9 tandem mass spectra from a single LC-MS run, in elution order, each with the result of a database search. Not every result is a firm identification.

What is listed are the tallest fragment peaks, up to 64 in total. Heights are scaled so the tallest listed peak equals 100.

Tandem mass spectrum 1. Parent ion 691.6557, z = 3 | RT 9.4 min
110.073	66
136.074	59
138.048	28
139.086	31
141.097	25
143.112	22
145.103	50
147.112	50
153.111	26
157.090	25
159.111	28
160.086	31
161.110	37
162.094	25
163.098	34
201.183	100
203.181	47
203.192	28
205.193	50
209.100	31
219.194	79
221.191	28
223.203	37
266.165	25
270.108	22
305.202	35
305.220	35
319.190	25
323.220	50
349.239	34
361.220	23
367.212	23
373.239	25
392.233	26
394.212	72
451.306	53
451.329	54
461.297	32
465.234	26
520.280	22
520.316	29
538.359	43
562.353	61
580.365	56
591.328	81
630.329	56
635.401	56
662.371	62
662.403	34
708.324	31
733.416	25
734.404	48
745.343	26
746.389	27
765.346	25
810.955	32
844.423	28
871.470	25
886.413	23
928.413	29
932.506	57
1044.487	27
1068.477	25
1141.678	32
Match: [+304.2054]-C[+57.0215]QDGYTAEVN[+0.9840]GPDSVR (85%)
Peak assignments: 136.074 Imm-Y | 361.220 y3 | 630.329 y6 | 708.324 b3 | 745.343 y7 | 765.346 b4 | 844.423 y8 | 928.413 b5 | 1044.487 y10

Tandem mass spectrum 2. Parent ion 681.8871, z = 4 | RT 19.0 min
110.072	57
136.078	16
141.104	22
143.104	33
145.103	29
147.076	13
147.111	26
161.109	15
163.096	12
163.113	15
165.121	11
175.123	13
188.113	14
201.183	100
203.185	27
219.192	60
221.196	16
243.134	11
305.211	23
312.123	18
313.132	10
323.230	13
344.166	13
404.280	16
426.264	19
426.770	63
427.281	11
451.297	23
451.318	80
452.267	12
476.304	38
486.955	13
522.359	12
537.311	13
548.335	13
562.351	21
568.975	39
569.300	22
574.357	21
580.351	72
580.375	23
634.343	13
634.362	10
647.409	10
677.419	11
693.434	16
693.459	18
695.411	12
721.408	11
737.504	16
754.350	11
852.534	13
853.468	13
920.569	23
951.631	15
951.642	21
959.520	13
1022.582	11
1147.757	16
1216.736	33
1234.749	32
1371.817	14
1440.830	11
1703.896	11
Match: [+304.2054]-K[+304.2054]DVPVSHSMDVGGLLEK[+304.2054] with an M+1 precursor (99%)
Peak assignments: 110.072 Imm-H | 243.134 internal LE | 305.211 tag ion | 426.770 b2(2+) | 451.318 y1 | 452.267 y6-NH3(2+) | 476.304 b3(2+) | 486.955 b8(3+) | 562.351 y2-H2O | 568.975 b10(3+) | 574.357 b5(2+) | 580.351 y2 | 677.419 b7-H2O(2+) | 693.434 y3 | 721.408 b8-NH3(2+) | 737.504 b1 | 852.534 b2 | 920.569 y6 | 959.520 b13(2+) | 1216.736 b6-H2O | 1234.749 b6 | 1371.817 b7 | 1440.830 b8-H2O

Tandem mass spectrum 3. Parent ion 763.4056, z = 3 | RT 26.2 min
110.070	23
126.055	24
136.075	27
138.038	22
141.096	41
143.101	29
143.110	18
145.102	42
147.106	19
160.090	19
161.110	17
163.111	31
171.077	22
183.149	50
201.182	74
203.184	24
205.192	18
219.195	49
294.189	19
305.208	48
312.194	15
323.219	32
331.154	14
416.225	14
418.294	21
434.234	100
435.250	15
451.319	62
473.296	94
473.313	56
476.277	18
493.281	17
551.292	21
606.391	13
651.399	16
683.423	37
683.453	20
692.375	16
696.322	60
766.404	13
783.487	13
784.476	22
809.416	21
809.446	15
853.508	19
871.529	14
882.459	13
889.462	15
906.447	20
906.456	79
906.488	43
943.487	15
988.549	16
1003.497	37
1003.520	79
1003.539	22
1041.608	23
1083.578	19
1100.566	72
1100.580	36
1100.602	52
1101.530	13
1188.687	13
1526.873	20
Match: [+304.2054]-PAPLTSTSEPPPLFDGTTR (99%)
Peak assignments: 416.225 y4-H2O | 434.234 y4 | 473.296 b2 | 683.453 b4 | 696.322 y6 | 784.476 b5 | 809.416 y7 | 853.508 b6-H2O | 871.529 b6 | 906.456 y8 | 1003.520 y9 | 1041.608 b8-H2O | 1100.580 y10

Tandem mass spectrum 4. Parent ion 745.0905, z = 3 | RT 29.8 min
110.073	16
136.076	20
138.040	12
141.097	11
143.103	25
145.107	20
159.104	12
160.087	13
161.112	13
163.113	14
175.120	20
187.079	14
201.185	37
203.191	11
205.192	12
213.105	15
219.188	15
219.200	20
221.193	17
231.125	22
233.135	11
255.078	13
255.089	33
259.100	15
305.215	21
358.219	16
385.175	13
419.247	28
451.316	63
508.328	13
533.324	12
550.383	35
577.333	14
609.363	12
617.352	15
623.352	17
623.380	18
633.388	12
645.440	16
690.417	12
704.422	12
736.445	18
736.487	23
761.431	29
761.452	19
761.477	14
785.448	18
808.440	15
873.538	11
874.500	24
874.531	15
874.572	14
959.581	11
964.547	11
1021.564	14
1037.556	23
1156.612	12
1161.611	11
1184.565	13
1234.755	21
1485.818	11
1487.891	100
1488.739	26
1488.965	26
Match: [+304.2054]-NGTLAIFTGGEESVVK[+304.2054] with an M+3 precursor (90%)
Peak assignments: 305.215 tag ion | 451.316 y1 | 550.383 y2 | 577.333 b3 | 690.417 b4 | 736.487 y4 | 761.452 b5 | 874.531 b6

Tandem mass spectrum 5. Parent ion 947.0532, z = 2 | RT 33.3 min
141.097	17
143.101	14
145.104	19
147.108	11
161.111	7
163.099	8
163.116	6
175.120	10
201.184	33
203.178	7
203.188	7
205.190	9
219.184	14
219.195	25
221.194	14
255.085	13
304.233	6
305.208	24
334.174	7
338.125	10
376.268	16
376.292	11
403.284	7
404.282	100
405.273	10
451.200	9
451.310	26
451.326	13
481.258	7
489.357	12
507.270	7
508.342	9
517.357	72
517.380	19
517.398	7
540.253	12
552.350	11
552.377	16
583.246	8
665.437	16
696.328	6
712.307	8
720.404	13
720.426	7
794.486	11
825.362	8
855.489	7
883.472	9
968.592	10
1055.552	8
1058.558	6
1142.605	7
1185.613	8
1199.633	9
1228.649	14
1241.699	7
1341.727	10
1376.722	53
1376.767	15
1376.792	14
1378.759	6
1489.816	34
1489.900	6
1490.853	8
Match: [+304.2054]-VLPD[-18.0106]GSLMEITK[+304.2054] (65%); [+304.2054]-VLPDGS[-18.0106]LMEITK[+304.2054] (15%)
Same sequence; the site is what is uncertain.
Peak assignments (best match): 305.208 tag ion | 376.292 a1 | 404.282 b1 | 451.310 y1 | 489.357 a2 | 517.357 b2 | 552.350 y2 | 583.246 internal PD[-18.0106]GSLM | 665.437 y3 | 794.486 y4 | 855.489 b6 | 1228.649 b9 | 1341.727 b10 | 1376.722 y10 | 1489.816 y11

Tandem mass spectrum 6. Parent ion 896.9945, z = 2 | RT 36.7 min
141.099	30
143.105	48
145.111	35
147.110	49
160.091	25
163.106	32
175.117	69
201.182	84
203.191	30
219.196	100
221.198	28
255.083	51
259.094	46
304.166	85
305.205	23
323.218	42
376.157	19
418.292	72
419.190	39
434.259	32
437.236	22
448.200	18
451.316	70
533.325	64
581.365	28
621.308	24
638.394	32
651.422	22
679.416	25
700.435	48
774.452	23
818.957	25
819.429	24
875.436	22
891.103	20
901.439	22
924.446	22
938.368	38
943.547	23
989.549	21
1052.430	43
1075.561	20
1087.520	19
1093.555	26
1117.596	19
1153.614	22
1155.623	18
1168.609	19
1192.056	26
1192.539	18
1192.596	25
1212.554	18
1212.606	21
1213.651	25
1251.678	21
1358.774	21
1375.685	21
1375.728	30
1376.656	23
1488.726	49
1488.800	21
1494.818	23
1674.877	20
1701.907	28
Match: [+304.2054]-IYGPDQN[+0.9840]VLEALR (95%)
Peak assignments: 175.117 y1 | 418.292 b1 | 581.365 b2 | 638.394 b3 | 700.435 y6 | 1093.555 b7 | 1155.623 y10 | 1192.596 b8 | 1212.606 y11 | 1375.685 y12 | 1488.726 b11-NH3

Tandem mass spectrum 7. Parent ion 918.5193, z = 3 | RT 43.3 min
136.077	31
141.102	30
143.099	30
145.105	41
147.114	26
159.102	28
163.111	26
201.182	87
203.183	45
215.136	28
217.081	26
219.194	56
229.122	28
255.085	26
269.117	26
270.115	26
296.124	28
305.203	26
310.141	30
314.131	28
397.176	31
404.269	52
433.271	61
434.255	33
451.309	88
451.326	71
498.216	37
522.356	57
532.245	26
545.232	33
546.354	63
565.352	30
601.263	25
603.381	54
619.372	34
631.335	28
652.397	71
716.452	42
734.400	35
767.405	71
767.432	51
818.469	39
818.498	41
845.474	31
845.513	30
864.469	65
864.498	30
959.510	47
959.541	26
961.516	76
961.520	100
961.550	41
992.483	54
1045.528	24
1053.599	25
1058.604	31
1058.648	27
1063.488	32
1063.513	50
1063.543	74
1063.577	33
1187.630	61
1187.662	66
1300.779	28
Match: [+304.2054]-QIGITC[+57.0215]PIVPGIM[+15.9949]PINN[+0.9840]YK[+304.2054] (15%); [+304.2054]-QIGITC[+57.0215]PIVPGIM[+15.9949]PIN[+0.9840]NYK[+304.2054] (15%)
Peak assignments (best match): 136.077 Imm-Y | 433.271 b1 | 451.326 y1 | 546.354 b2 | 603.381 b3 | 716.452 b4 | 734.400 y10(2+) | 959.541 b6-H2O | 1053.599 y6 | 1187.662 b8

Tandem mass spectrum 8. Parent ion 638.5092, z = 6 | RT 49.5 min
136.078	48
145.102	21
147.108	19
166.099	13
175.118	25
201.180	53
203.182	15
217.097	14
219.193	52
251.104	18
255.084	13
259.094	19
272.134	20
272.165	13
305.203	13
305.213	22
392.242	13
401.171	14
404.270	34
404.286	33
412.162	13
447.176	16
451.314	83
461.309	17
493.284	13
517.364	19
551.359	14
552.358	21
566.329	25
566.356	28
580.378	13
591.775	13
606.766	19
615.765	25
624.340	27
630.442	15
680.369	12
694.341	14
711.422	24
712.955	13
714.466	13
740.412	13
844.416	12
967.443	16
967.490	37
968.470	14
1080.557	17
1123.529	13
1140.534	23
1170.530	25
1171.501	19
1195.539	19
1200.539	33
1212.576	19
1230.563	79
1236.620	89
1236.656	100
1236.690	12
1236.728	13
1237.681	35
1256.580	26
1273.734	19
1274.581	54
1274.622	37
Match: unidentified

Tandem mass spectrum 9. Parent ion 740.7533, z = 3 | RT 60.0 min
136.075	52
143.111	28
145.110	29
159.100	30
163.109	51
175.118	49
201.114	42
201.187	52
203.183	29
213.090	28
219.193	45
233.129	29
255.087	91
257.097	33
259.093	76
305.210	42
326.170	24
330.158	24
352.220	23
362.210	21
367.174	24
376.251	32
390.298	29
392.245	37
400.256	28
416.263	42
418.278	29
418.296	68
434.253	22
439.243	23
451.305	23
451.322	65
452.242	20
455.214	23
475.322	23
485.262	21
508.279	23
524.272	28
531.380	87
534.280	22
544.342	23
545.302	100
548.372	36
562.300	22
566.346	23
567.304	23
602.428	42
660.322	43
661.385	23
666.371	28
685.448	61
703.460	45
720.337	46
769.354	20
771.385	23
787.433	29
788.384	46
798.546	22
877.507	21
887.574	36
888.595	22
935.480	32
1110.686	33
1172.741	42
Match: [+304.2054]-LLATLALGDLFQN[+0.9840]EGLAR (98%)
Peak assignments: 175.118 y1 | 305.210 tag ion | 390.298 a1 | 416.263 y4 | 418.296 b1 | 531.380 b2 | 545.302 y5 | 602.428 b3 | 660.322 y6 | 685.448 b4-H2O | 703.460 b4 | 788.384 y7 | 798.546 b5-H2O | 887.574 b6 | 1172.741 b9

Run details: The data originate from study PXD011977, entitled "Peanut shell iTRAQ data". The sample was prepared from Arachis hypogaea. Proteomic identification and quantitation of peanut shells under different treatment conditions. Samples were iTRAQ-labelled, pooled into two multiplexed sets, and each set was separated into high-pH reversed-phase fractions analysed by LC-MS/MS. Sample conditions: run type: fraction series; material: shell; extract: high-pH reversed-phase peptide fraction; itraq channels: mixed treatment conditions. Protein cleavage by trypsin. Measured on TripleTOF 5600.